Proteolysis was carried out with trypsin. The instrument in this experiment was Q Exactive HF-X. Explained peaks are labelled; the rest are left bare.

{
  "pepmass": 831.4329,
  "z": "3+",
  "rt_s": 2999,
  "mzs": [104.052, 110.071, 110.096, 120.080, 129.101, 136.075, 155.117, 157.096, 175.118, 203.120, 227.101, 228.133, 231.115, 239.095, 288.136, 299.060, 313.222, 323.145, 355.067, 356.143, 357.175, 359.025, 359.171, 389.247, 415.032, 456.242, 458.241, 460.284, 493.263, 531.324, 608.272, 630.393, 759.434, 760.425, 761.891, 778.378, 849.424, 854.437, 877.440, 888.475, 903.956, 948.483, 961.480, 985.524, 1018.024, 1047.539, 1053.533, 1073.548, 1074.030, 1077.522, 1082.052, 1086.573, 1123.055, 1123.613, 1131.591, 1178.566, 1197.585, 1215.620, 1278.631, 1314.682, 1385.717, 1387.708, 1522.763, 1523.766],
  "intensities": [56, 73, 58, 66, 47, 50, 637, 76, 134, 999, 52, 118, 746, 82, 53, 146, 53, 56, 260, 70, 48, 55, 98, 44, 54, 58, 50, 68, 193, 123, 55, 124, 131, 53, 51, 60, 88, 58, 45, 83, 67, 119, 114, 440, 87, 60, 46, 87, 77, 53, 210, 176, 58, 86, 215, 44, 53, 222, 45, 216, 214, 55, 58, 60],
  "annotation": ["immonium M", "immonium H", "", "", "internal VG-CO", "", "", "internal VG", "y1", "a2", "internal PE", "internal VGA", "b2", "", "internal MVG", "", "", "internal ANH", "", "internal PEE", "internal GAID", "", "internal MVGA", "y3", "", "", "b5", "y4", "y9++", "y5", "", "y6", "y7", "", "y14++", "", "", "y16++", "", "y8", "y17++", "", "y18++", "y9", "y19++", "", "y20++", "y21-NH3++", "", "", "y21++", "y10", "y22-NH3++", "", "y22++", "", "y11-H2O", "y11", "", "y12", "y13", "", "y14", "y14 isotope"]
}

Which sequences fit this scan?
VMVGAIDVANHAVETPEEVAATLR
Confidence: 99%

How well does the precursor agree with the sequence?
Taking 831.4320 as the calculated m/z, the error equals +1.1 ppm.

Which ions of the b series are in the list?
b2 and b5.

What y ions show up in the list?
y1, y3, y4, y5, y6, y7, y8, y9, y10, y11, y12, y13, y14, y16, y17, y18, y19, y20, y21 and y22.

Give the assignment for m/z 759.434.
Peak at m/z 759.434, assigned y7: the last 7 residues (EVAATLR), charge 1+.